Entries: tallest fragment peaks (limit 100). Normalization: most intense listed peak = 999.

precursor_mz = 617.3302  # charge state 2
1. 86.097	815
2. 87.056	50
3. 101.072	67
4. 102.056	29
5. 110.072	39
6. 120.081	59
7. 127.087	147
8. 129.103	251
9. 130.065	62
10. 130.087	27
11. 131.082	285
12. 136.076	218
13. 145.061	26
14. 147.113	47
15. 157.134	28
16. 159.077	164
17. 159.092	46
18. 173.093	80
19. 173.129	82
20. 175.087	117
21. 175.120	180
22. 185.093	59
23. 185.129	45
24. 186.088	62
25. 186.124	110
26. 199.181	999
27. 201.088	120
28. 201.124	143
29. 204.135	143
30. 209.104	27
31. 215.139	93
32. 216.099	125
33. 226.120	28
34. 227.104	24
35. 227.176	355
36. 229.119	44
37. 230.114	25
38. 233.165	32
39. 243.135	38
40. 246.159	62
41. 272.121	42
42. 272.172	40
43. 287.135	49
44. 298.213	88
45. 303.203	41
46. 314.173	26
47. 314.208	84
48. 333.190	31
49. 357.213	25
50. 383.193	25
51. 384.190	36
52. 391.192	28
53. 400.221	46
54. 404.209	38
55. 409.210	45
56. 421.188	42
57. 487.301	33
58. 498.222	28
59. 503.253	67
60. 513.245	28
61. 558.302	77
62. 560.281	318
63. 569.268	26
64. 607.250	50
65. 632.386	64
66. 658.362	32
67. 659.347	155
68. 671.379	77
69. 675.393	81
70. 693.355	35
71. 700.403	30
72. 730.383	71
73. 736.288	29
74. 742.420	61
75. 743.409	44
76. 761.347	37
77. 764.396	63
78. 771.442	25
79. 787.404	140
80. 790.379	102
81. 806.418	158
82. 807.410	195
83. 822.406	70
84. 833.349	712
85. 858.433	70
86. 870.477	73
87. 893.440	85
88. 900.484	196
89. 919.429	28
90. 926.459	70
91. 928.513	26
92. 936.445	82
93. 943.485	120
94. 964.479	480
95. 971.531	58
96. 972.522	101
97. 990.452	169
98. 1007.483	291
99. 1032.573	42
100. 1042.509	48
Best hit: LIAEAM(ox)DK(carb)VGK
Reliability: 90%
PTMs: oxidation on M6 and carbamylation on K8
Formula: C52H92N14O18S
Theoretical neutral mass: 1232.6435 Da
Mass error: +1.9 ppm
Backbone bonds with an ion: 6 of 10
Order taken from the database: A5-K8
Matched peaks: 147.113 is y1 | 204.135 is y2 | 303.203 is y3 | 807.410 is y7 | 404.209 is y7 2+ | 936.445 is y8 | 1007.483 is y9 | 227.176 is b2 | 298.213 is b3 | 129.103 is y1-H2O | 130.087 is y1-NH3 | 186.124 is y2-H2O | 743.409 is y7-CH4SO | 790.379 is y7-NH3 | 919.429 is y8-NH3 | 943.485 is y9-CH4SO | 990.452 is y9-NH3 | 199.181 is a2 | 314.173 is internal IAE | 86.097 is Imm-L/I | 102.056 is Imm-E

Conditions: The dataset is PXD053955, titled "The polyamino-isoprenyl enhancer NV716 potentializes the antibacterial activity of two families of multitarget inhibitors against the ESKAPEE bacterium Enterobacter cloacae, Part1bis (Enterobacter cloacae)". Organism(s): Enterobacter cloacae. Experimental condition: strain: ATCC 23355; material: cell lysate; extract: streptavidin enrichment of click-labelled proteins. The proteins had been digested by trypsin. MS instrument: Q Exactive Plus. Fragment peaks have been charge-reduced to 1+ wherever their charge could be determined.